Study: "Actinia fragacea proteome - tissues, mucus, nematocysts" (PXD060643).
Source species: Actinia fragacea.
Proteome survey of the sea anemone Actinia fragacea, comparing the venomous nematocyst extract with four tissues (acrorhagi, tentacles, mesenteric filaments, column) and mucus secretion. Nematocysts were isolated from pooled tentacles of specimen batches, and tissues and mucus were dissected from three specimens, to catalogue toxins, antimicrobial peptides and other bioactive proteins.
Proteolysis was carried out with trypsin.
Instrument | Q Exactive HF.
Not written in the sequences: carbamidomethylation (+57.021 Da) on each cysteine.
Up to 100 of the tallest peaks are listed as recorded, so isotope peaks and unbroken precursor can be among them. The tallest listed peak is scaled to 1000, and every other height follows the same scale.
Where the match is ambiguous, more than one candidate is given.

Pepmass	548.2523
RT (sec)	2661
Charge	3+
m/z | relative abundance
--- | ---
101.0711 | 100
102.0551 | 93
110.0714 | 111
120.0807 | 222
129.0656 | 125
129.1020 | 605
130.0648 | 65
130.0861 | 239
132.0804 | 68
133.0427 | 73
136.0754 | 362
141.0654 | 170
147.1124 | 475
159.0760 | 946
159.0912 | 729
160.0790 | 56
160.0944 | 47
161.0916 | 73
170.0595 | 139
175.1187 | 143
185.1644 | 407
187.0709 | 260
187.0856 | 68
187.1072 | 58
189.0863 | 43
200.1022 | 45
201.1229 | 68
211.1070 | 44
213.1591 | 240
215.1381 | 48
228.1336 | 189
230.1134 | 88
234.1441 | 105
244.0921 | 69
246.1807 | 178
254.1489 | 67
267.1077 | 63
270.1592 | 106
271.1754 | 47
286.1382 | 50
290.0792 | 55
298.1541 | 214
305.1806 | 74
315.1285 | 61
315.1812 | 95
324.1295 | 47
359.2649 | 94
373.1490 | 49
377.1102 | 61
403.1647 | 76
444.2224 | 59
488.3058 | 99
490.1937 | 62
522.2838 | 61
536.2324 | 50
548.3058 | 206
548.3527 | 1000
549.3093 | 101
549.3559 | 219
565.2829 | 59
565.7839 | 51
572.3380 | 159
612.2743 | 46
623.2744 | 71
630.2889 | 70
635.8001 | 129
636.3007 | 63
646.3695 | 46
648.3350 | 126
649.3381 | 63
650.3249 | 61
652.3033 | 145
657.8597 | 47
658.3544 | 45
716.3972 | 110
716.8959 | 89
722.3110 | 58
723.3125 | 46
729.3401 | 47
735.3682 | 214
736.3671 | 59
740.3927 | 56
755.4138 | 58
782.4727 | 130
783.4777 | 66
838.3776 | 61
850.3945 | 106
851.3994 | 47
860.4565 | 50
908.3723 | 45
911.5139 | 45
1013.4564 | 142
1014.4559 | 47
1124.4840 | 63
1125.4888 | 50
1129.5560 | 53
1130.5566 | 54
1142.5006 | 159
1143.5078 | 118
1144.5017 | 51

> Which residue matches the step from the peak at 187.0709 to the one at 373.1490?
Observed difference: 186.0781. Matching residue: tryptophan (W). Residue mass: 186.0793.

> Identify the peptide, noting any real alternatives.
* DAWKEYDSCELVK | almost certain

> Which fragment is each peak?
- 159.0760: a2
- 159.0912: imm W
- 129.1020: y1-H2O
- 147.1124: y1
- 185.1644: int(LV-CO)
- 136.0754: imm Y
- 187.0709: b2
- 213.1591: int(LV)
- 130.0861: y1-NH3
- 735.3682: y6
- 246.1807: y2
- 1142.5006: y9
- 1013.4564: y8
- 635.8001: y10^2+
- 648.3350: y5
- 1143.5078: y9 isotope
- 850.3945: y7
- 488.3058: y4
- 315.1812: int(WK)
- 359.2649: y3
- 102.0551: imm E
- 403.1647: int(CEL)
- 133.0427: imm C(cam)
- 630.2889: b5
- 1124.4840: y9-H2O
- 636.3007: y10^2+ isotope
- 649.3381: y5 isotope
- 490.1937: int(SCEL)
- 377.1102: int(SCE)
- 444.2224: int(WKE)
- 736.3671: y6 isotope
- 160.0790: a2 isotope
- 290.0792: int(CE)
- 1144.5017: y9 2nd isotope
- 536.2324: int(KEYD)
- 1125.4888: y9-H2O isotope
- 373.1490: b3
- 160.0944: imm W isotope
- 851.3994: y7 isotope
- 1014.4559: y8 isotope
- 612.2743: b5-H2O
- 908.3723: b7

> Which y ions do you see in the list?
y1, y2, y3, y4, y5, y6, y7, y8, y9 and y10.

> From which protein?
S-formylglutathione hydrolase (LOC116303122, A0A6P8IPS6, Actinia tenebrosa), residues 197 to 209.